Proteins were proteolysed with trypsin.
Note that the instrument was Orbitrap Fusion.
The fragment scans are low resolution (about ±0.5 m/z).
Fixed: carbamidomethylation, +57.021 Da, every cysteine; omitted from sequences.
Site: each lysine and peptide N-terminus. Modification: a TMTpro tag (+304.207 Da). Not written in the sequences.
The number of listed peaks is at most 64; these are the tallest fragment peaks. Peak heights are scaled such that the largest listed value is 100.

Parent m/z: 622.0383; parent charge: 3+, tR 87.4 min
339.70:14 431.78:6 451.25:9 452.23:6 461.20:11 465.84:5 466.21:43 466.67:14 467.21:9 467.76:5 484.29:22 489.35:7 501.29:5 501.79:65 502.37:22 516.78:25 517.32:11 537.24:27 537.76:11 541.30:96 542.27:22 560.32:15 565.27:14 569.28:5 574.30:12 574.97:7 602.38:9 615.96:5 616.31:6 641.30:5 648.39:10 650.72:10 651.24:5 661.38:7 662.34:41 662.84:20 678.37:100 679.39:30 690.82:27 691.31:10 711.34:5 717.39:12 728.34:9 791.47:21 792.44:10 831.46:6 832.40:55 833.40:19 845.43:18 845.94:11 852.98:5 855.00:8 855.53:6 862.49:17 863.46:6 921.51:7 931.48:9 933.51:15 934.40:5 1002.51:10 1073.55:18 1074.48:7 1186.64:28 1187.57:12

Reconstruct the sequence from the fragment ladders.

Precursor m/z 622.0383, charge 3+, neutral mass 1863.093 Da.

y series, read from the C-terminus, beginning at water plus a proton (19.018):
y 484.29: +465.27 = an open gap
y 541.30: +57.01 = G
y 678.37: +137.07 = H
y 791.47: +113.10 = L/I
y 862.49: +71.02 = A
y 933.51: +71.02 = A
Last y -> MH+ (whole peptide): 930.59 = an open gap

Beginning at a proton (1.007), read the b ions from the N-terminus:
b2 489.35: +488.34 = possibly A + L/I, or P + S, after taking off the terminal +304.21
b3 602.38: +113.03 = L/I
b4 717.39: +115.01 = D
b5 832.40: +115.01 = D
b6 931.48: +99.08 = V
b7 1002.51: +71.03 = A
b8 1073.55: +71.04 = A
b9 1186.64: +113.09 = L/I

Sequence with mass gaps: (488.34 Da)LDDVAALHG(465.27 Da). Each L may be isoleucine.

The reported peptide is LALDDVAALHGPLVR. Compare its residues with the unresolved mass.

- (+304.21)-LA: calculated 488.328, observed 488.34
- PLVR: calculated 465.306, observed 465.27
Peptide mass: 1863.090 Da (calculated).

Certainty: firm
Marked peaks: y6 (678.37), y5 (541.30), b7^2 (501.79), b5 (832.40), y4-H2O or b6^2 (466.21), b10^2 (662.34), y6 13C (679.39), b9 (1186.64), b11^2 (690.82), b8^2 (537.24), y10^2 (516.78), y5 13C (542.27), y4 (484.29), y7 (791.47), b5 13C (833.40), b8 (1073.55), y8 (862.49), y9 (933.51), y11-H2O^2 (565.27), y6^2 (339.70), y11^2 or a3 (574.30), b4 (717.39), b9 13C (1187.57), b14^2 (845.94), y7 13C (792.44), b7 (1002.51), b6 (931.48), b3 (602.38), b2 (489.35), b8 13C (1074.48), y6-NH3 (661.38), y8 13C (863.46), y8^2 (431.78), y9 13C (934.40), p-H2O^3 (615.96)